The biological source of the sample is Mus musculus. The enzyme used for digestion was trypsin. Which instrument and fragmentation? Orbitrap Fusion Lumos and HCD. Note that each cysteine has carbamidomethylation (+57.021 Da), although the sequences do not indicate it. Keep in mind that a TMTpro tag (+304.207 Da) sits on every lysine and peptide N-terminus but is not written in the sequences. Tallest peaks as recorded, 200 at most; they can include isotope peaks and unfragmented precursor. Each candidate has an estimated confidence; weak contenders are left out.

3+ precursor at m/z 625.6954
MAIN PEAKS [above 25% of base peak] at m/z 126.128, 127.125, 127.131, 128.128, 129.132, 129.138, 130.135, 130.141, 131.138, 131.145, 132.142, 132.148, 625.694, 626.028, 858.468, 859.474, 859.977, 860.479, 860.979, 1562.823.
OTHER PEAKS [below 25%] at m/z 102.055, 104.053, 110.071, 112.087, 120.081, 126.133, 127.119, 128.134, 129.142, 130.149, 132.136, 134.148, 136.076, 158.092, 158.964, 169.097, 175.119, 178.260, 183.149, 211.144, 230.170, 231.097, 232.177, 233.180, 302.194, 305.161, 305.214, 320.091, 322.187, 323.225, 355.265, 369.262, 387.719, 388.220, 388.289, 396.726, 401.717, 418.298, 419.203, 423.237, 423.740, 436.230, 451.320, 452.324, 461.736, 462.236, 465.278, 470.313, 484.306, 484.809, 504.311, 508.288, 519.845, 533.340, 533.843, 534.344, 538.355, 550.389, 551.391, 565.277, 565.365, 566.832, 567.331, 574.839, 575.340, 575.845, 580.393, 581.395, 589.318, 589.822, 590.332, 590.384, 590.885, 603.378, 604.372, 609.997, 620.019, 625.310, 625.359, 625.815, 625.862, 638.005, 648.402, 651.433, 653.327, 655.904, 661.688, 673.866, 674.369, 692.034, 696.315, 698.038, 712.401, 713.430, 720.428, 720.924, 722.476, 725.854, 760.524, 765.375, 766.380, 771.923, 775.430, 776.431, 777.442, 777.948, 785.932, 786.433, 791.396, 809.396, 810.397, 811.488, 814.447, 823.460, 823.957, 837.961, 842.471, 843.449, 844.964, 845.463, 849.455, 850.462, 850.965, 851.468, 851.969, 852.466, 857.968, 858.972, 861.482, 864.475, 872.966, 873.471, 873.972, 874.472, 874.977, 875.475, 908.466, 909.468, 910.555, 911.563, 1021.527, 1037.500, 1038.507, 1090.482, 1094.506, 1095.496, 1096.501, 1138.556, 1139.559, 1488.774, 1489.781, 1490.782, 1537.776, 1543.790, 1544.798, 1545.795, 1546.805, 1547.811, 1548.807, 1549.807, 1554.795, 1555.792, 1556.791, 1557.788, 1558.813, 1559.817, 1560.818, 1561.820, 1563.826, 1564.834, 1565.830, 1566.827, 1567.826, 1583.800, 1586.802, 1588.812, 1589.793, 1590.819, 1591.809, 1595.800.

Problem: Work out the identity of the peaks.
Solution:
- 175.119: y1
- 322.187: y2
- 436.230: y3
- 565.277: y4
- 696.315: y5
- 809.396: y6
- 908.466: y7
- 1037.500: y8
- 1138.556: y9
- 369.262: b1^2
- 484.306: b3^2
- 533.843: b4^2
- 590.384: b5^2
- 655.904: b6^2
- 720.428: b7^2
- 777.442: b8^2
- 158.092: y1-17
- 305.161: y2-17
- 419.203: y3-17
- 791.396: y6-18
- 842.471: b9-17^2
- 620.019: prec-17^3
- 625.694: prec^3
- 102.055: immonium E
- 104.053: immonium M
- 112.087: immonium R-17
- 120.081: immonium F
- 305.214: intact tag
- 126.128: reporter
- 126.133: reporter
- 127.119: reporter
- 127.125: reporter
- 127.131: reporter
- 128.128: reporter
- 128.134: reporter
- 129.132: reporter
- 129.138: reporter
- 129.142: reporter
- 130.135: reporter
- 130.141: reporter
- 131.138: reporter
- 131.145: reporter
- 132.136: reporter
- 132.142: reporter
- 132.148: reporter
- 134.148: reporter
- 484.809: b3^2+i
- 534.344: b4^2+i
- 590.885: b5^2+i
- 626.028: prec^3+i
- 720.924: b7^2+i
- 777.948: b8^2+i
- 810.397: y6+i
- 909.468: y7+i
- 1038.507: y8+i
- 1139.559: y9+i

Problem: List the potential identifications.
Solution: KTEVLMENFR
Posterior probability: 99%
Also possible: nothing close

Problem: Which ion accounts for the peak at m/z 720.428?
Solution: The peak at m/z 720.428 belongs to b7^2, i.e. the first 7 residues (KTEVLME), charge 2+.